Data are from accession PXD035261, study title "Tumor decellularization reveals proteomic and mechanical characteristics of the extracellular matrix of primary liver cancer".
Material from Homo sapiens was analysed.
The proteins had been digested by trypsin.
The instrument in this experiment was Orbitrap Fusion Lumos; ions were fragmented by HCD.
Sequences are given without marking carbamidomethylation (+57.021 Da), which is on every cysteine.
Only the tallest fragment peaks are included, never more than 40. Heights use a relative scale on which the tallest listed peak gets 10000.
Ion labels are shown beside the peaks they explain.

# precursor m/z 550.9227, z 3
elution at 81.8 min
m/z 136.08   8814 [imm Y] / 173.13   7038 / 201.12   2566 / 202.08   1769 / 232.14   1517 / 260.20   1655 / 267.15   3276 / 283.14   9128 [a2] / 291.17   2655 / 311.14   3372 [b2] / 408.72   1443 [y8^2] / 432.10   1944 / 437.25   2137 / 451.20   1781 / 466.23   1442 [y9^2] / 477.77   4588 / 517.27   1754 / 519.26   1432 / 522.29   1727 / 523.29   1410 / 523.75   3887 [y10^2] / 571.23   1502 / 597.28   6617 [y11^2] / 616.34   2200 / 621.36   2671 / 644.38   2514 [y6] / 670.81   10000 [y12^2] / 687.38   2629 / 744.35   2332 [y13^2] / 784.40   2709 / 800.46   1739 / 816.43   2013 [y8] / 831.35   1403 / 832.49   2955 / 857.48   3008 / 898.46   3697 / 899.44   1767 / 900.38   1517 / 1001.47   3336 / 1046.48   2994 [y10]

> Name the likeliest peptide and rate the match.
YFFFDDGN(+0.98)GLKGNR
Estimated confidence: fairly high, 95%